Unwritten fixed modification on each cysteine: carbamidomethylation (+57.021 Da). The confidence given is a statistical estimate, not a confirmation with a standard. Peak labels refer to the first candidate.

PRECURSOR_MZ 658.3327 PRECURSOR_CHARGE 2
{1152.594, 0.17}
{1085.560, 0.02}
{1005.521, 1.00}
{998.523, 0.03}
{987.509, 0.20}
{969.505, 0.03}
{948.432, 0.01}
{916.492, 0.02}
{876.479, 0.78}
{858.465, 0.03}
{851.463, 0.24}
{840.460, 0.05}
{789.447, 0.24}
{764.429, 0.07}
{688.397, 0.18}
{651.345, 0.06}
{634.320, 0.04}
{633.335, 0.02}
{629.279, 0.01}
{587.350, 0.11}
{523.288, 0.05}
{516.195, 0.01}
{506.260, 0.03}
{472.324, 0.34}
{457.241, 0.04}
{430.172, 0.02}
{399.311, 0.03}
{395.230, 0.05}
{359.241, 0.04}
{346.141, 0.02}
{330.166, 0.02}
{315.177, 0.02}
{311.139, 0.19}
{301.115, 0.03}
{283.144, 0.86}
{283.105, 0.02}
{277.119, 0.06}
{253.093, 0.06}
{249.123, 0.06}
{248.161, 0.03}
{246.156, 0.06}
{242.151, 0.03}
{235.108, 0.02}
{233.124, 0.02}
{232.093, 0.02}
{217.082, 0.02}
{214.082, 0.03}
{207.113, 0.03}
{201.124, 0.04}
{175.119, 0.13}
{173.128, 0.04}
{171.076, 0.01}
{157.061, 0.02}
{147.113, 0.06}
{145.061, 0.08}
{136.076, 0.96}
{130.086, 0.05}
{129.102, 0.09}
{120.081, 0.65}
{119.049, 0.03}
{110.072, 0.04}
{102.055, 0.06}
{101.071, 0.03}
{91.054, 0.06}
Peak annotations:
ion	m/z
y1+	175.119
y2+	246.156
y3+	359.241
y4+	472.324
y5+	587.350
y6+	688.397
y7+	789.447
y7++	395.230
y8+	876.479
y9+	1005.521
y10+	1152.594
b2+	311.139
y8-H2O+	858.465
y9-H2O+	987.509
a2+	283.144
internal ES	217.082
internal FE-CO	249.123
internal FE	277.119
internal TDL	330.166
imm(E)	102.055
imm(F)	120.081
imm(Y)	136.076
First choice: YFESTTDLIAR (99%)
Mods: none; Calculated mass: 1314.6456 Da; Error: +4.0 ppm; Bonds covered: 10 of 10; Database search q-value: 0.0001; Precursor neutral mass: 1314.651 Da; Order not fixed by the main ion series: none

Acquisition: organism=Schistosoma mansoni. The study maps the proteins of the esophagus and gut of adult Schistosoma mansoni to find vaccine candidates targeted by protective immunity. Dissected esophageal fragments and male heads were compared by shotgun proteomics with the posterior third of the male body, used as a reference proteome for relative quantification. Recorded for this sample: material: esophageal fragment; time: adult, 45 days after mouse infection. Digestion was done with trypsin.